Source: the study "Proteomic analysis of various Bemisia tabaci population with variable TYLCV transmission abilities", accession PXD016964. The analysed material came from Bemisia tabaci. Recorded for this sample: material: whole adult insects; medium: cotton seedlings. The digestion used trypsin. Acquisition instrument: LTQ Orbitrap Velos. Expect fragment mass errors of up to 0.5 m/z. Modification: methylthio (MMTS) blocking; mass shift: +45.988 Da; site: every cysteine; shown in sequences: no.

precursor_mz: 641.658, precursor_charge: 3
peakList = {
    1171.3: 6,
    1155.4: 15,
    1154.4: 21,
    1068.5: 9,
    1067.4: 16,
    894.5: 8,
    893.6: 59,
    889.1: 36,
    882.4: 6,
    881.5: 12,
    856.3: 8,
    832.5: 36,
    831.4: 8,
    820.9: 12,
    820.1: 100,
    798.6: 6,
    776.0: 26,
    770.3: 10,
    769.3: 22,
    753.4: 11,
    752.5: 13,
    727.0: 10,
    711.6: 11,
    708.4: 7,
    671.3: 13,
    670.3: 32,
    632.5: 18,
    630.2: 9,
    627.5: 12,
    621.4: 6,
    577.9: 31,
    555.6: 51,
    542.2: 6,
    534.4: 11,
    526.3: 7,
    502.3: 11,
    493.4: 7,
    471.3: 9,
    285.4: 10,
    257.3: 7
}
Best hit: HFGEAQVSGEELHEILK - very high
Mods: none
Monoisotopic mass: 1921.9534 Da
Matched intensity: 83%
Backbone bonds with an ion: 13 of 16
Source protein: Glycerol-3-phosphate dehydrogenase (BEMITA_LOCUS6908, A0A9P0F3C6)
Protein positions: 648-664
Organism: Bemisia tabaci
Fragment annotation:
m/z 471.3: b4+
m/z 502.3: y4+
m/z 534.4: y9++
m/z 542.2: b5+
m/z 555.6: b15+++
m/z 577.9: y10++
m/z 621.4: y5-H2O+
m/z 627.5: y11++
m/z 670.3: b6+
m/z 671.3: b6+ M+1
m/z 711.6: b13++
m/z 727.0: y13++
m/z 752.5: y6+
m/z 769.3: b7+
m/z 770.3: b7+ M+1
m/z 776.0: b14++
m/z 820.1: y15++
m/z 832.5: b15++
m/z 856.3: b8+
m/z 881.5: y7+
m/z 882.4: y7+ M+1
m/z 889.1: b16++
m/z 893.6: y16++
m/z 1067.4: y9+
m/z 1068.5: y9+ M+1
m/z 1154.4: y10+ or b11-NH3+
m/z 1171.3: b11+